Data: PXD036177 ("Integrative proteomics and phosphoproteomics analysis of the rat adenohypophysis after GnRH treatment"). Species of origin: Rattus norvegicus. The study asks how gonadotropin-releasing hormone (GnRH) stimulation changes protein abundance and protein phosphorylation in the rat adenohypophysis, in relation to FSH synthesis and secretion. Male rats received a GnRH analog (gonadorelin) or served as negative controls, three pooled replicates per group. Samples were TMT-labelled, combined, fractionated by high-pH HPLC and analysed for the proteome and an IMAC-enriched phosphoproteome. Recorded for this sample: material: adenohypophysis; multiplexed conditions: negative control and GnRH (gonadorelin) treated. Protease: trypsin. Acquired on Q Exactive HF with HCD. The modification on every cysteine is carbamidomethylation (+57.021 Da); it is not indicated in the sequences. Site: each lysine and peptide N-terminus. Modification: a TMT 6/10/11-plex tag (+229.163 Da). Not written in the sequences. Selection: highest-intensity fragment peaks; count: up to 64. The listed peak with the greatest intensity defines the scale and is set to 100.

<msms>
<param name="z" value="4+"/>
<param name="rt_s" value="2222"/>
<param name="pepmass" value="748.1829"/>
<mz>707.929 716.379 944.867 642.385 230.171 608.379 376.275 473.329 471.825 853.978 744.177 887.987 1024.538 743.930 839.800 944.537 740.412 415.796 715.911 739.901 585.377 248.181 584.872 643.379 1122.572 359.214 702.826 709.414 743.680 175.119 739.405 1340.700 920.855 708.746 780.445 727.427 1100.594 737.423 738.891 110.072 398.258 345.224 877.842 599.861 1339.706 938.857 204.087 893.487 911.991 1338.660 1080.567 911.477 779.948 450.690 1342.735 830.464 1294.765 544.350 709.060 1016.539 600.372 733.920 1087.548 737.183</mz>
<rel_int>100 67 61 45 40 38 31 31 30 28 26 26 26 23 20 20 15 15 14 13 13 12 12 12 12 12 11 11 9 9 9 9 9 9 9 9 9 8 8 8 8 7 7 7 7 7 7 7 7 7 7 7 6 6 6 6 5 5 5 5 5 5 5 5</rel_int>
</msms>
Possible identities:
1) ELLKPEDFQTDQQEKPK (prob. 0.99)
Chemical formula: C123[13C]16H225N27[15N]4O40 | Monoisotopic mass: 2988.6943 Da | Mass error: +2.7 ppm | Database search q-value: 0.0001 | Taxon: Rattus norvegicus
Peak labels:
376.275: y1
473.329: y2
415.796: y3 2+
544.350: y5 2+
608.379: y6 2+
780.445: y9 2+
853.978: y10 2+
1024.538: y13 2+
877.842: y16 3+
359.214: b1
585.377: b3
471.825: b4 2+
584.872: b6 2+
642.385: b7 2+
715.911: b8 2+
779.948: b9 2+
830.464: b10 2+
887.987: b11 2+
1080.567: b14 2+
839.800: b15 3+
599.861: y6-NH3 2+
743.680: p-H2O 4+
743.930: p-NH3 4+
230.171: whole tag
744.177: p-NH3 4+ isotope